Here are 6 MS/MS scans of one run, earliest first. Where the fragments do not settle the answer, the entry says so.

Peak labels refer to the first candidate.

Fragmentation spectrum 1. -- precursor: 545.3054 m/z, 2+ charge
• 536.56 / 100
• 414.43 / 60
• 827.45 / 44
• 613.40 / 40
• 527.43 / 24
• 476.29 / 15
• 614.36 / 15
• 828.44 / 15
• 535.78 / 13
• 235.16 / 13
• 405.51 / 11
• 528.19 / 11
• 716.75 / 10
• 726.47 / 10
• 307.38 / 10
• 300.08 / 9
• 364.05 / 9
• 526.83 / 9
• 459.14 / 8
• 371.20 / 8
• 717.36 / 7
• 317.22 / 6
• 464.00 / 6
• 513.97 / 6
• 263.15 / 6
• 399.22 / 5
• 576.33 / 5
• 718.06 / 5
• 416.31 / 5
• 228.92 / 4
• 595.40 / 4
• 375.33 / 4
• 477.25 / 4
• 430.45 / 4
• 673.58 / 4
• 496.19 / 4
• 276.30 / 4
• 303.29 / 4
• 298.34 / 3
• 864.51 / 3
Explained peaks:
ion	m/z
y2	276.30
y3	375.33
y4	476.29
y5	613.40
y5²⁺	307.38
y6	726.47
y7	827.45
y7²⁺	414.43
y8²⁺	464.00
b2	263.15
b4	477.25
b5	614.36
y5-H2O	595.40
a2	235.16
b3 or y6²⁺	364.05
precursor-H2O²⁺	536.56
y7 iso1	828.44
Interpretation: YVTIHTVTR
Reliability: 99%
Matched intensity: 68% | Source protein: Listeria/Bacterioides repeat-containing protein (SAMN02745229_03511, A0A1M6DFM6)

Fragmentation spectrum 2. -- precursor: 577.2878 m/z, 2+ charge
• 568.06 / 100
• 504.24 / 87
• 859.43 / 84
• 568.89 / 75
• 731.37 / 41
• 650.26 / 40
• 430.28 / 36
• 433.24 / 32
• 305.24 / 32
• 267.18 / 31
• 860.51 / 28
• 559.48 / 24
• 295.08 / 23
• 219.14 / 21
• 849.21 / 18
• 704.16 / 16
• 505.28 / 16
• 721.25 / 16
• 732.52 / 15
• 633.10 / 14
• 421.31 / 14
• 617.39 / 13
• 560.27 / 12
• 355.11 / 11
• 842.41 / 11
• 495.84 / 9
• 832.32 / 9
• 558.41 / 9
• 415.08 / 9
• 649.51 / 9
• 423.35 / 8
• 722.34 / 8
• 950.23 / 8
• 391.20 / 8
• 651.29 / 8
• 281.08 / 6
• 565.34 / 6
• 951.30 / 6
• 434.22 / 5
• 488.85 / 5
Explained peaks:
ion	m/z
y3	305.24
y4	433.24
y5	504.24
y6	617.39
y7	731.37
y8	859.43
y8²⁺	430.28
y9²⁺	495.84
b2	295.08
b5	650.26
b6	721.25
y8-NH3	842.41
y8-H2O²⁺	421.31
b7-NH3	832.32
a2	267.18
precursor-H2O²⁺	568.06
y4 iso1	434.22
y5 iso1	505.28
b5 iso1	651.29
b6 iso1	722.34
y7 iso1	732.52
y8 iso1	860.51
Interpretation: YMQNLAQTGK
Reliability: 99%
Matched intensity: 71% | Source protein: Threonine synthase (SAMN02745229_03734, A0A1M6EI46)

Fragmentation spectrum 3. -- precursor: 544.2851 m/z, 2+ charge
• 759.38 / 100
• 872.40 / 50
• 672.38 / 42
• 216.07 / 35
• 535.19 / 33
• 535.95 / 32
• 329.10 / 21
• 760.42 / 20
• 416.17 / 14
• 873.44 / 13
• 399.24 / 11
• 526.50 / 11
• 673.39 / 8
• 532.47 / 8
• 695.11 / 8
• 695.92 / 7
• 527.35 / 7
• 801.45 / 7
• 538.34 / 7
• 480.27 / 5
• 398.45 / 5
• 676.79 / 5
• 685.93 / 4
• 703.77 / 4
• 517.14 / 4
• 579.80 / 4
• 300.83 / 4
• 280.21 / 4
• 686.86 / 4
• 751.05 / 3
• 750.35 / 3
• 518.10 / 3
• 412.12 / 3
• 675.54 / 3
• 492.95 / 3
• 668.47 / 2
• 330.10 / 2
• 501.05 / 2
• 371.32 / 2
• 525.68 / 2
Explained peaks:
ion	m/z
y6	672.38
y7	759.38
y8	872.40
b2	216.07
b3	329.10
b4	416.17
b4-NH3	399.24
precursor-H2O²⁺	535.19
y6 iso1	673.39
y7 iso1	760.42
y8 iso1	873.44
Interpretation: TNISPDEIAK
Reliability: 90%
Matched intensity: 69% | Source protein: Sucrose phosphorylase (SAMN02745229_01878, A0A1M5Z0U6)

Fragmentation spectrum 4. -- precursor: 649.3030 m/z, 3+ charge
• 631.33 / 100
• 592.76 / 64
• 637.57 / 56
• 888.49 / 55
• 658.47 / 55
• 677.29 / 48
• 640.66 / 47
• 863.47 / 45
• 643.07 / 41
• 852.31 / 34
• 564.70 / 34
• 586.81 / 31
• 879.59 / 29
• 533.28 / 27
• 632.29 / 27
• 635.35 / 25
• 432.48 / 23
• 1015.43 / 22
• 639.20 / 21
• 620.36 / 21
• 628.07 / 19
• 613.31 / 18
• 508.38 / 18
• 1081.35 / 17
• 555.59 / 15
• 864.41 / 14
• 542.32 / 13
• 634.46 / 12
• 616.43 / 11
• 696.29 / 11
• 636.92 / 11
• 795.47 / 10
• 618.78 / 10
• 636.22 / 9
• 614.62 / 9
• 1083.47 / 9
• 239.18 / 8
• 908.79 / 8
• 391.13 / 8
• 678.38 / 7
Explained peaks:
ion	m/z
y3	391.13
y5	620.36
y6	677.29
y7	863.47
y7²⁺	432.48
y9²⁺	564.70
y10²⁺	614.62
y11²⁺	658.47
y15²⁺	888.49
b6	631.33
b10	1083.47
b10²⁺	542.32
b11²⁺	635.35
y15-H2O²⁺	879.59
b6-H2O	613.31
b10-H2O²⁺	533.28
b6 iso1	632.29
y6 iso1	678.38
y7 iso1	864.41
Interpretation: VAPYTVSTTYWGNDESR
Reliability: 99%
Matched intensity: 54% | Source protein: Oligopeptide transport system substrate-binding protein (SAMN02745229_00303, A0A1M5QH46)

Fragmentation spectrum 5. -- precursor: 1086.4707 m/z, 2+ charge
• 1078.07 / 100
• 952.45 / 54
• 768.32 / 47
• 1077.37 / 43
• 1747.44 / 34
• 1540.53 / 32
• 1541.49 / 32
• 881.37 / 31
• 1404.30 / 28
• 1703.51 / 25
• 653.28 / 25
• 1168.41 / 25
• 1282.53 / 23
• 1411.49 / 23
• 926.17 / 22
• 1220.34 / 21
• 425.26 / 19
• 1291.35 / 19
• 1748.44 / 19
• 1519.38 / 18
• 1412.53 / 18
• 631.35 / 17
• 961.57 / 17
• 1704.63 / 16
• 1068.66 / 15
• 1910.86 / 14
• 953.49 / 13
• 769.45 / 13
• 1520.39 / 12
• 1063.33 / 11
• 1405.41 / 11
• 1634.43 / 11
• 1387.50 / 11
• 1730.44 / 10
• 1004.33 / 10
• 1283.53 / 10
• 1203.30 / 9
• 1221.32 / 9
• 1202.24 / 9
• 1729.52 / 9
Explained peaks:
ion	m/z
y3	425.26
y5	653.28
y6	768.32
y7	881.37
y8	952.45
y10	1168.41
y11	1282.53
y12	1411.49
y13	1540.53
y14	1703.51
y15²⁺	926.17
y16²⁺	961.57
b8	1004.33
b10	1220.34
b11	1291.35
b12	1404.30
b13	1519.38
b14	1634.43
b15	1747.44
b16	1910.86
b10-H2O	1202.24
b10-NH3	1203.30
b12-NH3	1387.50
b15-H2O	1729.52
y9-H2O or a9	1063.33
precursor-H2O²⁺	1077.37
y6 iso1	769.45
y8 iso1	953.49
b10 iso1	1221.32
y11 iso1	1283.53
b12 iso1	1405.41
y12 iso1	1412.53
b13 iso1	1520.39
y13 iso1	1541.49
y14 iso1	1704.63
b15-H2O iso1	1730.44
b15 iso1	1748.44
Interpretation: YSAFYEENSEALDDIYDK
Reliability: 99%
Matched intensity: 85% | Source protein: Oligoendopeptidase, M3 family (SAMN02745229_00297, A0A1M5QFM5)

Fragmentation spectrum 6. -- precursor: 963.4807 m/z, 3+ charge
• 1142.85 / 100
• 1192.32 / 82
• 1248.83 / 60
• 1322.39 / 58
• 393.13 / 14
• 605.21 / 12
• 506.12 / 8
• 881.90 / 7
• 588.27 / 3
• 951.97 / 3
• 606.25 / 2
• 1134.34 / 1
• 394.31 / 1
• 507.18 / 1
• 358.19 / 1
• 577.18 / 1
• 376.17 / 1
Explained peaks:
ion	m/z
y20²⁺	1142.85
y21²⁺	1192.32
y22²⁺	1248.83
y23²⁺	1322.39
y23³⁺	881.90
b3	393.13
b4	506.12
b5	605.21
b5-NH3	588.27
b3 iso1	394.31
b4 iso1	507.18
b5 iso1	606.25
Interpretation: NMFIVPTDEELANFKPDFVVYNASK
Reliability: 60%

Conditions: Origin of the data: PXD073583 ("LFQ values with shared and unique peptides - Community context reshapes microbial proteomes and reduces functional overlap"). Synthetic consortia of gut-derived bacteria were grown as single cultures, pairwise cultures and four-member communities in YCFA medium with wheat straw fiber or fructose as the carbon source. Proteomes of cell pellets and supernatants were profiled to test how community partners, versus carbon source, shape each species' protein abundance and functional overlap. Cell pellets sonicated, proteins separated by SDS-PAGE with in-gel digestion, or S-Trap plus basic pH reversed-phase fractionation for pairwise pellets; supernatants enriched with StrataClean beads then gel. C18 nanoLC, CID data-dependent MS/MS on LTQ Orbitrap, Velos Pro or Elite. Sample conditions: medium: YCFA medium. Digestion enzyme: trypsin. MS2 fragmentation method: CID. The fragment scans are low resolution (about ±0.5 m/z).